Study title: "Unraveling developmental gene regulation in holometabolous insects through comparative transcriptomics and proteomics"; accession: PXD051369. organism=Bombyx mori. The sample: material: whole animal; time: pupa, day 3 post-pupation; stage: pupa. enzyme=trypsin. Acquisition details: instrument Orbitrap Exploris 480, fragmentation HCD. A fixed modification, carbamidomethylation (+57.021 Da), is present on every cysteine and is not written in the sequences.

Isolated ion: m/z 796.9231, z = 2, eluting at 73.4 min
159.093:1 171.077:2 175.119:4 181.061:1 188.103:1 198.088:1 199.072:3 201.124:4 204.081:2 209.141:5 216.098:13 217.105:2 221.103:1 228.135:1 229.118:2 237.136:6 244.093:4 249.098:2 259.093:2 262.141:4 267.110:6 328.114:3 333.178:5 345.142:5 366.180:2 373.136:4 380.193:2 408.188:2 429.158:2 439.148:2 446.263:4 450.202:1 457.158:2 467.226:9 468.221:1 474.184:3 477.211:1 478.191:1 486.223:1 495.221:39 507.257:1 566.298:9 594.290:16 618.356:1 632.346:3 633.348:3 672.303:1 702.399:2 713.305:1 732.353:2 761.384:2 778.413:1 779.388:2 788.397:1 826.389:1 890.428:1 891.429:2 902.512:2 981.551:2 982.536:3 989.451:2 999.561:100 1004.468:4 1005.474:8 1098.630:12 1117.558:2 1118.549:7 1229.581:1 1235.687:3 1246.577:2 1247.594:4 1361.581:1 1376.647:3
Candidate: DLEHVPSLTQGIQR (99%)
Error: -0.1 ppm | Precursor neutral mass: 1591.832 Da | Residues whose order the peaks leave open: D1-L2, S7-L8, T9-Q13
Ion assignments: {"y1+": 175.119, "y6+": 702.399, "y8+": 902.512, "y9+": 999.561, "y10+": 1098.630, "y11+": 1235.687, "b2+": 229.118, "b4+": 495.221, "b5+": 594.290, "y9-H2O+": 981.551, "y9-NH3+": 982.536, "b4-H2O+": 477.211, "a2+": 201.124, "a4+": 467.226, "a5+": 566.298, "int HV-CO": 209.141, "int HV": 237.136, "int EH-H2O": 249.098, "int EH": 267.110, "int EHV": 366.180, "int LEH": 380.193}
Likely interfering peptide: TNEEINEEWLADK, 2+, precursor 795.87. Ions: b2+ 216.098, y2+ 262.141, y3+ 333.178, b3+ 345.142, y4+ 446.263, b4+ 474.184, y5+ 632.346, y6+ 761.384, y7+ 890.428, y8+ 1004.468, y9+ 1117.558